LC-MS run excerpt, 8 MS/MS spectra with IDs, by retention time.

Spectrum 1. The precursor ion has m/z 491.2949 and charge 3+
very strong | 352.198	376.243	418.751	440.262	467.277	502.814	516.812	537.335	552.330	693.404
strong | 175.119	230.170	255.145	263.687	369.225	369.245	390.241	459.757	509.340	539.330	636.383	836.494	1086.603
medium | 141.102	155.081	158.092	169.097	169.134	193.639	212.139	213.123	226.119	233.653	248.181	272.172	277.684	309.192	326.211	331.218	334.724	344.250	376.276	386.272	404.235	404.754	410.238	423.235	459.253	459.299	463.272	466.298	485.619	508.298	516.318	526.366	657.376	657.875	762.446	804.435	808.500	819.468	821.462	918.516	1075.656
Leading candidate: [+229.1629]-RPAPQGPVAPPR, 99%
Labelled peaks: [(141.102, "int. PA-CO"), (155.081, "int. GP"), (158.092, "y1-NH3"), (169.097, "int. PA"), (175.119, "y1"), (193.639, "b1++"), (226.119, "int. PQ"), (230.170, "whole tag"), (233.653, "b2-NH3++"), (255.145, "y2-NH3"), (272.172, "y2"), (277.684, "b3++"), (326.211, "b4++"), (352.198, "y3-NH3"), (369.225, "y3"), (386.272, "b1"), (390.241, "b5++"), (410.238, "b6-NH3++"), (418.751, "b6++"), (423.235, "y4-NH3"), (440.262, "y4"), (459.757, "y9++"), (466.298, "b2-NH3"), (467.277, "b7++"), (485.619, "parent-NH3+++"), (508.298, "b8-NH3++"), (516.812, "b8++"), (526.366, "a3"), (537.335, "b3-NH3"), (539.330, "y5"), (552.330, "b9++"), (636.383, "y6"), (693.404, "y7"), (762.446, "b5-NH3"), (804.435, "y8-NH3"), (808.500, "a6"), (819.468, "b6-NH3"), (821.462, "y8"), (836.494, "b6"), (918.516, "y9"), (1086.603, "y11")]

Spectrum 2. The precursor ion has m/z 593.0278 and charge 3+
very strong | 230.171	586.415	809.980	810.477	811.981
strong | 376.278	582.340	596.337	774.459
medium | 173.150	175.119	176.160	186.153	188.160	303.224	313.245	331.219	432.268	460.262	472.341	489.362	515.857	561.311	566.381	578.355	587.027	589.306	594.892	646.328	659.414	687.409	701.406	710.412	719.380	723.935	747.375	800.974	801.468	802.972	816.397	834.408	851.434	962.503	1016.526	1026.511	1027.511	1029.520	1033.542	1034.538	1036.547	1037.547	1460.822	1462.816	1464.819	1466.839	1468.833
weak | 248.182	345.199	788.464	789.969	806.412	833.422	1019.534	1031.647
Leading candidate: [+229.1629]-TEEGTSK[+229.1629]PLK[+229.1629], 99%
Labelled peaks: [(230.171, "whole tag"), (303.224, "a1"), (331.219, "b1"), (376.278, "y1"), (432.268, "a2"), (460.262, "b2"), (472.341, "y4++"), (489.362, "y2"), (515.857, "y5++"), (561.311, "a3"), (566.381, "y6++"), (586.415, "y3"), (587.027, "parent-H2O+++"), (589.306, "b3"), (594.892, "y7++"), (596.337, "b7++"), (646.328, "b4"), (659.414, "y8++"), (701.406, "b9++"), (719.380, "a5"), (723.935, "y9++"), (747.375, "b5"), (806.412, "a6"), (816.397, "b6-H2O"), (834.408, "b6")]

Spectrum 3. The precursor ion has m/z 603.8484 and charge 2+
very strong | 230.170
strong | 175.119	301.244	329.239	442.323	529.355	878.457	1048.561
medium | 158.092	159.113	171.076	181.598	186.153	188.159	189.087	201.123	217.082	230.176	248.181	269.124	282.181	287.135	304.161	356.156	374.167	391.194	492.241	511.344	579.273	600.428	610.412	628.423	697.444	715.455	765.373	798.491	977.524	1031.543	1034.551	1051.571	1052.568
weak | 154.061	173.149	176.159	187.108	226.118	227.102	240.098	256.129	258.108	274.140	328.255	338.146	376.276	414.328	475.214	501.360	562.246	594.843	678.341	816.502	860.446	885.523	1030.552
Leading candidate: [+229.1629]-VISVSTSER, 99%
Labelled peaks: [(158.092, "y1-NH3"), (159.113, "int. SV-CO"), (171.076, "int. ST-H2O"), (175.119, "y1"), (187.108, "int. SV"), (189.087, "int. ST"), (201.123, "int. IS"), (217.082, "int. SE"), (230.170, "whole tag"), (256.129, "int. SVS-H2O"), (274.140, "int. SVS"), (287.135, "y2-NH3"), (301.244, "a1"), (304.161, "y2"), (329.239, "b1"), (374.167, "y3-NH3"), (391.194, "y3"), (414.328, "a2"), (442.323, "b2"), (475.214, "y4-NH3"), (492.241, "y4"), (501.360, "a3"), (511.344, "b3-H2O"), (529.355, "b3"), (562.246, "y5-NH3"), (579.273, "y5"), (594.843, "parent-H2O++"), (600.428, "a4"), (610.412, "b4-H2O"), (628.423, "b4"), (678.341, "y6"), (697.444, "b5-H2O"), (715.455, "b5"), (765.373, "y7"), (798.491, "b6-H2O"), (816.502, "b6"), (860.446, "y8-H2O"), (878.457, "y8"), (885.523, "b7-H2O")]

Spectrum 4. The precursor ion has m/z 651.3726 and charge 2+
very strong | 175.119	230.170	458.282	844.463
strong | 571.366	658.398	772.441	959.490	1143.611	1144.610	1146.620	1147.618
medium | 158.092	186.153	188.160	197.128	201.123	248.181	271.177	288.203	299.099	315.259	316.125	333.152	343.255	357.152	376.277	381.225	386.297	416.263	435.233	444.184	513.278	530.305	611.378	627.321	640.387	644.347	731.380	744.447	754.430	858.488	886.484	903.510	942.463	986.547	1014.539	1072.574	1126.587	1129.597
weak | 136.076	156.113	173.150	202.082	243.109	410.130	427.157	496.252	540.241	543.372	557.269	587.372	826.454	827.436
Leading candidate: [+229.1629]-LDISNNQLR, 99%
Labelled peaks: [(158.092, "y1-NH3"), (175.119, "y1"), (201.123, "int. IS"), (202.082, "int. SN"), (230.170, "whole tag"), (243.109, "int. NQ"), (271.177, "y2-NH3"), (288.203, "y2"), (315.259, "a1"), (316.125, "int. SNN"), (343.255, "b1"), (357.152, "int. NNQ"), (416.263, "y3"), (444.184, "int. SNNQ"), (458.282, "b2"), (513.278, "y4-NH3"), (530.305, "y4"), (543.372, "a3"), (571.366, "b3"), (627.321, "y5-NH3"), (640.387, "b4-H2O"), (644.347, "y5"), (658.398, "b4"), (731.380, "y6"), (744.447, "a5"), (754.430, "b5-H2O"), (772.441, "b5"), (826.454, "y7-H2O"), (827.436, "y7-NH3"), (844.463, "y7"), (858.488, "a6"), (886.484, "b6"), (942.463, "y8-NH3"), (959.490, "y8"), (986.547, "a7"), (1014.539, "b7")]

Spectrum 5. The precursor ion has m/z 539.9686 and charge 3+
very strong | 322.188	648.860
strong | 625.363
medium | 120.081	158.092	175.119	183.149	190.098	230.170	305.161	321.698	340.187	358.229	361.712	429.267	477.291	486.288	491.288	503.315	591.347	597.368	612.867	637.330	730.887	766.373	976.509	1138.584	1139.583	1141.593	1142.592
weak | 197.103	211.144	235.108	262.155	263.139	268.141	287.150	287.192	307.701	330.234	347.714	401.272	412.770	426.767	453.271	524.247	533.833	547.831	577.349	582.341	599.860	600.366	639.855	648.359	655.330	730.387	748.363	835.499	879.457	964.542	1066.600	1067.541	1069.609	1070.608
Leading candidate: [+229.1629]-GAAGRPLELSDFR, 99%
Labelled peaks: [(120.081, "imm F"), (158.092, "y1-NH3"), (175.119, "y1"), (183.149, "int. PL-CO"), (211.144, "int. PL"), (230.170, "whole tag"), (287.192, "b1"), (305.161, "y2-NH3"), (321.698, "b5++"), (322.188, "y2"), (330.234, "a2"), (340.187, "int. PLE"), (358.229, "b2"), (361.712, "b6-NH3++"), (401.272, "a3"), (426.767, "b7++"), (429.267, "b3"), (453.271, "int. PLEL"), (486.288, "b4"), (491.288, "b8++"), (524.247, "y4"), (547.831, "b9++"), (582.341, "b10-H2O++"), (591.347, "b10++"), (625.363, "b5-NH3"), (637.330, "y5"), (639.855, "b11-H2O++"), (648.860, "b11++"), (655.330, "int. PLELSD"), (748.363, "y6-H2O"), (766.373, "y6"), (835.499, "b7-NH3"), (879.457, "y7"), (964.542, "b8-NH3"), (976.509, "y8")]

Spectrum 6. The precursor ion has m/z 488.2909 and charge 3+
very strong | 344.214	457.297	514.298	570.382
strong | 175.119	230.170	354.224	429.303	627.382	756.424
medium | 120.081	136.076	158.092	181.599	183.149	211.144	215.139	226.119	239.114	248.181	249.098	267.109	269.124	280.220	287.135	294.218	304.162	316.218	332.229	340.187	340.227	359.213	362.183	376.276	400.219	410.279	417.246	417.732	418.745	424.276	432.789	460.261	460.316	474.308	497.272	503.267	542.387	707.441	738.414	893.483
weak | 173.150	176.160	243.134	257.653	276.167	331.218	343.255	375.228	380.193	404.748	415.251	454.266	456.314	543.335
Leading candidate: [+229.1629]-NIIHELPLER, 99%
Labelled peaks: [(158.092, "y1-NH3"), (175.119, "y1"), (183.149, "int. LP-CO"), (211.144, "int. LP"), (215.139, "int. EL-CO"), (230.170, "whole tag"), (239.114, "int. HE-CO"), (243.134, "int. EL"), (249.098, "int. HE-H2O"), (257.653, "y4++"), (267.109, "int. HE"), (287.135, "y2-NH3"), (304.162, "y2"), (316.218, "a1"), (340.187, "int. ELP"), (344.214, "b1"), (354.224, "b4++"), (362.183, "int. IHE-H2O"), (380.193, "int. IHE"), (400.219, "y3-NH3"), (417.246, "y3"), (418.745, "b5++"), (429.303, "a2"), (457.297, "b2"), (497.272, "y4-NH3"), (514.298, "y4"), (542.387, "a3"), (570.382, "b3"), (627.382, "y5"), (707.441, "b4"), (738.414, "y6-H2O"), (756.424, "y6"), (893.483, "y7")]

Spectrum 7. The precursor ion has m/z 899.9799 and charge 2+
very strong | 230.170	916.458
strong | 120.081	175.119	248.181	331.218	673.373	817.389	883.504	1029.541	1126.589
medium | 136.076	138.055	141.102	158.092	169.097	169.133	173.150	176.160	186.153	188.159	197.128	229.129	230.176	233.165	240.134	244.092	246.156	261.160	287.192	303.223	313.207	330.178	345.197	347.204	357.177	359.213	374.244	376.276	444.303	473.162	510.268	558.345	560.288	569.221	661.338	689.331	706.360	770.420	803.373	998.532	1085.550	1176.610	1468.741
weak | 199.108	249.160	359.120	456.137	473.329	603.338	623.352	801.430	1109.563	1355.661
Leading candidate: [+229.1629]-TINDQDLFLYTAR, 99%
Labelled peaks: [(120.081, "imm F"), (136.076, "imm Y"), (158.092, "y1-NH3"), (175.119, "y1"), (229.129, "y2-NH3"), (230.170, "whole tag"), (233.165, "int. LF-CO"), (244.092, "int. DQ"), (246.156, "y2"), (261.160, "int. LF"), (303.223, "a1"), (330.178, "y3-NH3"), (331.218, "b1"), (347.204, "y3"), (357.177, "int. QDL"), (359.120, "int. DQD"), (374.244, "int. LFL"), (444.303, "b2"), (473.162, "int. NDQD"), (510.268, "y4"), (558.345, "b3"), (623.352, "y5"), (673.373, "b4"), (770.420, "y6"), (801.430, "b5"), (883.504, "y7"), (916.458, "b6"), (998.532, "y8"), (1029.541, "b7"), (1109.563, "y9-NH3"), (1126.589, "y9"), (1176.610, "b8"), (1355.661, "y11"), (1468.741, "y12")]

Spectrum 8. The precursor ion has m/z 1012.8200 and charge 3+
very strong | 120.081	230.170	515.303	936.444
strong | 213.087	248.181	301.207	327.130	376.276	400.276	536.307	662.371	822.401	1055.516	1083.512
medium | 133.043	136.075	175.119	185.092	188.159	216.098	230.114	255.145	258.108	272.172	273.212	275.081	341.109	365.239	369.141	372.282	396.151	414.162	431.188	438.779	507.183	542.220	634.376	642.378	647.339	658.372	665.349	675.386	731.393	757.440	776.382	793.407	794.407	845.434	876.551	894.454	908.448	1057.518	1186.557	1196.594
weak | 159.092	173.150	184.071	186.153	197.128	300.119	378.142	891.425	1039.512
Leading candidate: [+229.1629]-AVDFC[+57.0215]NFIPDNSQLEYTQEC[+57.0215]K[+229.1629], 99%
Labelled peaks: [(120.081, "imm F"), (133.043, "imm C(cam)"), (136.075, "imm Y"), (185.092, "int. PD-CO"), (213.087, "int. PD"), (216.098, "int. SQ"), (230.114, "int. TQ"), (230.170, "whole tag"), (258.108, "int. QE"), (273.212, "a1"), (275.081, "int. C[+57.0215]N"), (301.207, "b1"), (327.130, "int. PDN"), (372.282, "a2"), (376.276, "y1"), (400.276, "b2"), (414.162, "int. PDNS"), (515.303, "b3"), (536.307, "y2"), (542.220, "int. PDNSQ"), (634.376, "a4"), (647.339, "y3-H2O"), (662.371, "b4"), (665.349, "y3"), (776.382, "y4-NH3"), (793.407, "y4"), (794.407, "a5"), (822.401, "b5"), (894.454, "y5"), (908.448, "a6"), (936.444, "b6"), (1039.512, "y6-H2O"), (1055.516, "a7"), (1057.518, "y6"), (1083.512, "b7"), (1186.557, "y7"), (1196.594, "b8")]

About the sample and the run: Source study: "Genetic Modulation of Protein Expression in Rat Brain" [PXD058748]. Sample source (organism): Rattus norvegicus. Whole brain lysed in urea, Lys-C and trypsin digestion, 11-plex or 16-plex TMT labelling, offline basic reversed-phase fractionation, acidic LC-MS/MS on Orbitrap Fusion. Sample conditions: material: whole brain. Protease: trypsin. Fragment spectra were generated by HCD and measured on Orbitrap Fusion.